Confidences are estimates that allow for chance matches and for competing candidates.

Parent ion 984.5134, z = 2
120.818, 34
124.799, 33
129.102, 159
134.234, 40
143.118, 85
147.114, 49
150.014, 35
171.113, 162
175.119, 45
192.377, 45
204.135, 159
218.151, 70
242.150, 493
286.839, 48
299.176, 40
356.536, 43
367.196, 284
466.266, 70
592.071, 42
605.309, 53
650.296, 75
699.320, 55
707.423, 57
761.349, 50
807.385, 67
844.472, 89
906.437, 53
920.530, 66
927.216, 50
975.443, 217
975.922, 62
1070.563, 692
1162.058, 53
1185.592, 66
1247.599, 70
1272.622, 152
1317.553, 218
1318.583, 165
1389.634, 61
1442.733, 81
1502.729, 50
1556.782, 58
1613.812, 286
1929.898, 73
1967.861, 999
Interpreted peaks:
y1-H2O	129.102
a2	143.118
y1	147.114
b2	171.113
y2	204.135
b3	242.150
y3	367.196
y4	466.266
PEHQL internal	605.309
y6	707.423
y7	844.472
y9	1070.563
y10	1185.592
y11	1272.622
y13	1442.733
y14	1556.782
y15	1613.812
Putative peptide: GIAIGNGLSDPEHQLVYGK (confidence 99%)
Chemical formula: C87H138N24O28
Precursor mass error: +0.5 ppm
Share of listed intensity explained: 51%
Bond coverage: 14 of 18
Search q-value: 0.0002
Precursor neutral mass: 1967.012 Da
Residues the ladder does not order: G1-I2, G7-L8, P11-E12, Q14-L15

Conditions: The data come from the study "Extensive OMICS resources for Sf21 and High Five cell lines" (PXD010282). Organisms in this study: Spodoptera frugiperda and Trichoplusia ni. The proteins had been digested by trypsin. Multiply charged fragments may be listed at their singly charged m/z, since the data were charge-deconvoluted.